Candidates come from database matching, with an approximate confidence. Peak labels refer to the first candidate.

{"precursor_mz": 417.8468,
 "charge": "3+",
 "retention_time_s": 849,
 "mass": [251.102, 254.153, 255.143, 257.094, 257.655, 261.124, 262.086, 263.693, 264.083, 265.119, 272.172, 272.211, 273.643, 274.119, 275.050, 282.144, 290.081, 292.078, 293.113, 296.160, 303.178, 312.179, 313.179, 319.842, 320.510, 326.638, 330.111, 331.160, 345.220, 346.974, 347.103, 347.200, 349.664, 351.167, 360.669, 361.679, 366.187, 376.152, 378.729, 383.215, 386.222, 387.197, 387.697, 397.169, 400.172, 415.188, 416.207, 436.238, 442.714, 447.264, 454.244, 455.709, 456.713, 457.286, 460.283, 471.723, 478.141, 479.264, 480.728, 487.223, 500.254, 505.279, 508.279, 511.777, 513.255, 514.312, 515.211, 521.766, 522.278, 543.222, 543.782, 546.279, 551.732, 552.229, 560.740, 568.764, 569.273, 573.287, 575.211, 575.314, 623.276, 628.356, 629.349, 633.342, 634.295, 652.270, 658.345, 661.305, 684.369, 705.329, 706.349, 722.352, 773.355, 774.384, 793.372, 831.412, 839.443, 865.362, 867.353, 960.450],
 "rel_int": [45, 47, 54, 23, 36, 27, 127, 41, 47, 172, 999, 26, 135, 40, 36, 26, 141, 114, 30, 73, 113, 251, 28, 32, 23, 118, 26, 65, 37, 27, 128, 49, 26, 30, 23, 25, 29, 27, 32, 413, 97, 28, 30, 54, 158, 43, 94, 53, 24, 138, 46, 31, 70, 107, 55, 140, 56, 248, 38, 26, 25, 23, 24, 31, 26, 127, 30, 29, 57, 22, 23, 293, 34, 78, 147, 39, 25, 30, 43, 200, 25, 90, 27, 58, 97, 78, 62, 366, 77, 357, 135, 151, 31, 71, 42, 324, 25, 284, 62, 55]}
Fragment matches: 383.22 is y3; 661.31 is y5; 831.41 is y7; 546.28 is y4; 312.18 is y2; 560.74 is y9²⁺; 471.72 is y8-H2O²⁺; 273.64 is y4²⁺; 347.10 is internal C[Carbamidomethyl]EG; 292.08 is b2; 416.21 is y7²⁺; 552.23 is y9-NH3²⁺; 774.38 is y6; 331.16 is y5²⁺; 478.14 is b4; 960.45 is y8; 264.08 is a2; 480.73 is y8²⁺; 551.73 is y9-H2O²⁺; 387.70 is y6²⁺; 366.19 is y3-NH3
Candidate: MC[Carbamidomethyl]EGLDYAHR
Confidence in the match: 99%
Lower-ranked matches: n/a
Modifications: carbamidomethylation on C2 | Chemical formula: C51H78N16O17S2 | Matched intensity: 32% | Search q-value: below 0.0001 | Taxon: Myxococcus xanthus

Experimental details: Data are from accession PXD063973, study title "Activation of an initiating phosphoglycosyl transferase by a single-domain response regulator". The sample was sourced from Myxococcus xanthus DK 1622. Experimental condition: strain: DK1622 background; material: cells. The digest was prepared with trypsin. Precursors were fragmented using HCD; instrument: Orbitrap Exploris 480.